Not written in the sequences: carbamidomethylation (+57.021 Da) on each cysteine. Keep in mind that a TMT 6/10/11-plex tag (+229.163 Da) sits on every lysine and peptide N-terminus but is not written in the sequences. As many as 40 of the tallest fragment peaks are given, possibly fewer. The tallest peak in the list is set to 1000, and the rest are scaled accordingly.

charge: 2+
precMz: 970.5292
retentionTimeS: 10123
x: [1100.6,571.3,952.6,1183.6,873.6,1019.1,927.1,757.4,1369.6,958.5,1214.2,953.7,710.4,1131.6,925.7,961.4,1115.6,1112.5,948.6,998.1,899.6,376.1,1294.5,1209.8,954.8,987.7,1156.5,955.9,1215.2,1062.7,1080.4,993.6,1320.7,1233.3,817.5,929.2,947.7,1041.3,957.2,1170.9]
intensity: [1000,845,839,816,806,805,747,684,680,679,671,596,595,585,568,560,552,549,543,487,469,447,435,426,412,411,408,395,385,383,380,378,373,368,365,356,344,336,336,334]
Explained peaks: y1 (376.1) | b3 (571.3) | b5 (757.4) | b7 (899.6) | precursor-H2O^2 (961.4) | y7 (1112.5) | y8 (1183.6) | b10 (1320.7) | y10 (1369.6)
Proposed peptides:
1) LLDADAAYEELMK (0.99)
PTMs: only the fixed ones; Calculated monoisotopic mass: 1939.0378 Da; Mass error: +3.1 ppm; Bonds covered: 6 of 12; Source protein: Protein piccolo (PCLO, Q9Y6V0); Residues: 2058-2070; Observed mass: 1939.044 Da

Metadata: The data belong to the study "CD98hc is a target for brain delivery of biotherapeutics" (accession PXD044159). organism=Homo sapiens. Cleavage enzyme: trypsin. Instrument: Orbitrap Fusion, CID. Fragment masses are of low resolution, good to about 0.5 m/z.